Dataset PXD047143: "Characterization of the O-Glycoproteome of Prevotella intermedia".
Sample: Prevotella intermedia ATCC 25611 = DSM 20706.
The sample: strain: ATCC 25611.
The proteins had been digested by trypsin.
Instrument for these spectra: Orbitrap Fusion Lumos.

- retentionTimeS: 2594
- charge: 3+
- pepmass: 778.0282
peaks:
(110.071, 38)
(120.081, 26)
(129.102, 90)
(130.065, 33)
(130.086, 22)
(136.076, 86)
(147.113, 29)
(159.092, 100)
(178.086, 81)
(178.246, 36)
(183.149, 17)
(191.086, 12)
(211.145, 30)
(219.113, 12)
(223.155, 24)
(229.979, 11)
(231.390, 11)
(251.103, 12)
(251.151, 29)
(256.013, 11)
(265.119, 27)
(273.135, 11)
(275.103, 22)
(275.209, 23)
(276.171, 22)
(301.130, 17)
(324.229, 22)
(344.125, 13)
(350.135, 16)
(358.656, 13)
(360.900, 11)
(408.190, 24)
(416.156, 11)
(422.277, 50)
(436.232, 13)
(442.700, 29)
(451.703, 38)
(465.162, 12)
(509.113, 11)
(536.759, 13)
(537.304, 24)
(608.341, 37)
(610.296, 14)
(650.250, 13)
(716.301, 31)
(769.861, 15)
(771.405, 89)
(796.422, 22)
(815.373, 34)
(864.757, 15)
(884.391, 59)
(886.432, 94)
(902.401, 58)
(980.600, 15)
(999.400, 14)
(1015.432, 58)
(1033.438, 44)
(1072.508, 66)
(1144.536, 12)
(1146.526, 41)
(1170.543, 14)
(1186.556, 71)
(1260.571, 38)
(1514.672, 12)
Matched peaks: {"imm H": 110.071, "imm F": 120.081, "y1-H2O+": 129.102, "y1-NH3+": 130.086, "imm Y": 136.076, "y1+": 147.113, "imm W": 159.092, "a1+": 178.086, "a2+": 265.119, "internal NW-CO": 273.135, "b2-H2O+": 275.103, "y2+": 275.209, "internal FK": 276.171, "internal NW": 301.130, "internal DYA": 350.135, "b7++": 358.656, "b8++": 408.190, "internal NWD": 416.156, "y3+": 422.277, "b9-H2O++": 442.700, "b9++": 451.703, "internal DYAD": 465.162, "y8++": 536.759, "y4+": 537.304, "y5+": 608.341, "b7+": 716.301, "y6+": 771.405, "b8+": 815.373, "b9-H2O+": 884.391, "y7+": 886.432, "b9+": 902.401, "b10-H2O+": 1015.432, "b10+": 1033.438, "y8+": 1072.508, "b11+": 1146.526, "y9+": 1186.556, "b12+": 1260.571}
Best candidate: (ac)-YSSAAHGVSMLNWDYADFKK (50%)
Observed mass: 2331.063 Da